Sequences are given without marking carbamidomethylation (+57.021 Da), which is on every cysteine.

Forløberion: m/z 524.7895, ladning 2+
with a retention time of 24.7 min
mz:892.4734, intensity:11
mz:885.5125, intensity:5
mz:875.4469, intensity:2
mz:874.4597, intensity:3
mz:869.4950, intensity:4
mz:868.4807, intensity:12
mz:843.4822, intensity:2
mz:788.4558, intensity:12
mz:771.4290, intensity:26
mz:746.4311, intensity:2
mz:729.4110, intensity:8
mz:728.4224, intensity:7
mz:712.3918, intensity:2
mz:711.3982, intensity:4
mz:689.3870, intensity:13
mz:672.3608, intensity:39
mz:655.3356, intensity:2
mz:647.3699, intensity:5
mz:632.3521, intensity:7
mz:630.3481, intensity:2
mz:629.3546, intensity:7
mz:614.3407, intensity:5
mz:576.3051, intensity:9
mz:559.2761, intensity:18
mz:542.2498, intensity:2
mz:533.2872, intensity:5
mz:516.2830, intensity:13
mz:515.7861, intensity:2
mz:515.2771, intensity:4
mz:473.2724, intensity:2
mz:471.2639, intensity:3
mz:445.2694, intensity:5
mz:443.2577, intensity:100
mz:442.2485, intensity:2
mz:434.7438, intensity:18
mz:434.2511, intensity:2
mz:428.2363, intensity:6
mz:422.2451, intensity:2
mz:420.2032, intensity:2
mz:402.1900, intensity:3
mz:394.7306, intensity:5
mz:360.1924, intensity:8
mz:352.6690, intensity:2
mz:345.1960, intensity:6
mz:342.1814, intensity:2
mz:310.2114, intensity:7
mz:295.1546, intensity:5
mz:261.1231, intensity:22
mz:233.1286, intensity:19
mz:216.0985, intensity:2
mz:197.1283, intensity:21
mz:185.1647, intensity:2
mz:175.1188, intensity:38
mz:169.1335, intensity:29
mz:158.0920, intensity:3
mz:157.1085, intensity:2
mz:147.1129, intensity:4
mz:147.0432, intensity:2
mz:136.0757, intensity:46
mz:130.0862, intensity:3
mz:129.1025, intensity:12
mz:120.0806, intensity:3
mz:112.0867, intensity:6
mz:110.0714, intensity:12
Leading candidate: YPVIMNRR (prob. 0.99)
Mods: none | Calculated monoisotopic mass: 1047.5648 Da | Mass error: -0.3 ppm | Intensity explained: 78% | Bond coverage: 5 of 7 | Order not fixed by the main ion series: M5-R7
Marked peaks: {"y(7)(2+)": 443.26, "imm. Y": 136.08, "y(5)-NH3": 672.36, "y(1)": 175.12, "PV-CO internal": 169.13, "y(6)-NH3": 771.43, "b(2)": 261.12, "PV internal": 197.13, "a(2)": 233.13, "y(7)-NH3(2+)": 434.74, "y(4)-NH3": 559.28, "p-NH3(2+)": 516.28, "y(5)": 689.39, "y(6)": 788.46, "y(7)-NH3": 868.48, "y(4)": 576.31, "b(3)": 360.19, "PVI internal": 310.21, "y(5)(2+)": 345.20, "y(3)-NH3": 428.24, "imm. R-NH3": 112.09, "y(6)(2+)": 394.73, "y(7)": 885.51, "PVIMNR internal": 711.40, "IMNR internal": 515.28, "y(1)-NH3": 158.09, "b(7)": 874.46, "MNR internal": 402.19, "b(4)": 473.27, "y(1)-H2O": 157.11, "p-H2O(2+)": 515.79, "b(3)-H2O": 342.18}

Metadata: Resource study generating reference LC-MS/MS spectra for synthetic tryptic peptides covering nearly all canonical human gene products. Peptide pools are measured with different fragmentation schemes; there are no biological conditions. Conditions of this sample: run type: standard. Fragmentation technique: HCD. The sample consists of synthetic peptides.